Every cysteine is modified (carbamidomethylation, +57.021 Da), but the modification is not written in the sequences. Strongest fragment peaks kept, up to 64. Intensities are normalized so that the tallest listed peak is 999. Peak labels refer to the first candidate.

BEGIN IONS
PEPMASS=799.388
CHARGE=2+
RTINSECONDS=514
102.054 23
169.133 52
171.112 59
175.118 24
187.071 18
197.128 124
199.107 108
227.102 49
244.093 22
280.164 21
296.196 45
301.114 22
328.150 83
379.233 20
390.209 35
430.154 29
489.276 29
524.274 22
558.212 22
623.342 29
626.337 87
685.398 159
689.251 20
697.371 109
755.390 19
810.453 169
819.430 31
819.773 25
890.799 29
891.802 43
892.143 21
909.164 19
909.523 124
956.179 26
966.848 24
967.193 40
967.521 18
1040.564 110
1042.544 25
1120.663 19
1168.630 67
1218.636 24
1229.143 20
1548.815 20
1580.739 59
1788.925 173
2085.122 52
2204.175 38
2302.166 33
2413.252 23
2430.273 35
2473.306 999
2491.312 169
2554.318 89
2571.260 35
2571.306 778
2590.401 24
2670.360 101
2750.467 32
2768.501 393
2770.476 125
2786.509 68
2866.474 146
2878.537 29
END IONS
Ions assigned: {"immonium E": 102.054, "y1": 175.118, "b2": 187.071, "b3": 301.114, "y3": 390.209, "b4": 430.154, "y4": 489.276, "b5": 558.212, "y5": 626.337, "b6": 689.251, "y6": 697.371, "y7": 810.453, "y8": 909.523, "y9": 1040.564, "y10": 1168.630}
Sequence: DANEQMVLAHVTNR
Match probability: 0.99
Runners-up: none
Modified residues: none; Cleavages seen: 11 of 13; Neutral mass: 1596.761 Da

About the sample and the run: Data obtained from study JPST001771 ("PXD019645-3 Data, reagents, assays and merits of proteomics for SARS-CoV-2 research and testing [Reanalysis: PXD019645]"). Sample conditions: material: cells. The digestion used trypsin. Instrument: Orbitrap Fusion Lumos.